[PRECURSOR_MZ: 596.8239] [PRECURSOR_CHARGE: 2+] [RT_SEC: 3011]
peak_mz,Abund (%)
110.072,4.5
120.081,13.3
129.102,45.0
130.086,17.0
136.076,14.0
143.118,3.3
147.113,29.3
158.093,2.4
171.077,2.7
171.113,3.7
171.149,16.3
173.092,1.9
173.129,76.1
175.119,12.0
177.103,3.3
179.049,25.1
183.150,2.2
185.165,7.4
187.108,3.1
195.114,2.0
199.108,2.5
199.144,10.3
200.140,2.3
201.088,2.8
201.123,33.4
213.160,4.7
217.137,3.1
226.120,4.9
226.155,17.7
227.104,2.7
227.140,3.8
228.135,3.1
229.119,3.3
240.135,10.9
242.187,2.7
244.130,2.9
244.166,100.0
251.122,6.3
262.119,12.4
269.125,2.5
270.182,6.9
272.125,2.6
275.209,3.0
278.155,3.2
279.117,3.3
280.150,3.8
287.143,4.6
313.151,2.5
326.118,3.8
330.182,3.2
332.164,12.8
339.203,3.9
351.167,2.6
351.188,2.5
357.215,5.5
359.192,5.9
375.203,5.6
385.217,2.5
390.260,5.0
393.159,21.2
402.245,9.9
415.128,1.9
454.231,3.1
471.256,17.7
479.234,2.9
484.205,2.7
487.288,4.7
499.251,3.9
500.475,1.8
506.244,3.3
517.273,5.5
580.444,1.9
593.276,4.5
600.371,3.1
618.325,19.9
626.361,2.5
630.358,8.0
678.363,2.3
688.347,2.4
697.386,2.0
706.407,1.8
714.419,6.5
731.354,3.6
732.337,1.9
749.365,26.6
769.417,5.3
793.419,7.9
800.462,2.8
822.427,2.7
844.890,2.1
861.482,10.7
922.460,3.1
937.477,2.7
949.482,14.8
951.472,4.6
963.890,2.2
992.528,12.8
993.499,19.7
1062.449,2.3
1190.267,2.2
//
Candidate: SIMFNLKDPK
Confidence: 0.50
Next best: SLMFNLKDPK (confidence 0.50)
Precursor neutral mass: 1191.633 Da
Fragment annotation (top candidate):
mz,ion
120.081,imm. F
129.102,y1-H2O
130.086,y1-NH3
147.113,y1
173.129,a2
200.140,internal-NL-CO
201.123,b2
226.155,y2-H2O
227.140,y2-NH3
228.135,internal-NL
242.187,internal-LK
244.130,internal-KD
244.166,y2
251.122,internal-MF-CO
262.119,internal-FN
279.117,internal-MF
332.164,b3
357.215,internal-LKD
359.192,y3
375.203,internal-FNL
393.159,internal-MFN
471.256,internal-NLKD
479.234,b4
487.288,y4
506.244,internal-IMFN
593.276,b5
600.371,y5
688.347,b6-H2O
697.386,y6-NH3
714.419,y6
861.482,y7
949.482,b8
992.528,y8

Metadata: Origin (species): Homo sapiens. Conditions of this sample: clinical group: histologically normal; time: adult; material: testis; extract: basic reversed-phase peptide fractionation; method: basic reversed-phase fractionation, LTQ Orbitrap Elite; fraction: 19. The sample was digested using trypsin. Fragmented using HCD.